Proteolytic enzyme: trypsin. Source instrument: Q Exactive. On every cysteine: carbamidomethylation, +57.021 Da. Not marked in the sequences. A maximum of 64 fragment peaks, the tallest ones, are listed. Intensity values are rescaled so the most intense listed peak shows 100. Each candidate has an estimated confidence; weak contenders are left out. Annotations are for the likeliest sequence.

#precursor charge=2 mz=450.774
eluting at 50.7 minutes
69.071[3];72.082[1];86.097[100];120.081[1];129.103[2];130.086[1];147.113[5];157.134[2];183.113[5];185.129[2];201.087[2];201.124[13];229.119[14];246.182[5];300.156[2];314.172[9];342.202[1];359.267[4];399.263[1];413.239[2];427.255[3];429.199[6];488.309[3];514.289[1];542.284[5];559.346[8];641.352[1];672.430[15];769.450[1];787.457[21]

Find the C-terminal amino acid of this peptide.
K, that is, lysine.

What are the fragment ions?
147.113 y1, 246.182 y2, 359.267 y3, 488.309 y4, 559.346 y5, 672.430 y6, 787.457 y7, 229.119 b2, 342.202 b3, 413.239 b4, 542.284 b5, 129.103 y1-H2O, 130.086 y1-NH3, 769.450 y7-H2O, 201.124 a2, 514.289 a5, 157.134 internal LA-CO, 185.129 internal LA, 201.087 internal AE, 300.156 internal DLA, 314.172 internal LAE, 427.255 internal LAEL, 429.199 internal DLAE, 72.082 imm V, 86.097 imm L/I

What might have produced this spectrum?
1. IDLAELVK [0.99]

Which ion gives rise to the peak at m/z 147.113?
m/z 147.113: y1, the last residue (K), charge 1+.

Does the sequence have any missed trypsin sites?
Zero missed sites.

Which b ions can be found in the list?
b2, b3, b4 and b5.

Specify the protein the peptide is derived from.
Biosynthetic arginine decarboxylase (speA, Q7N121), residues 44 to 51.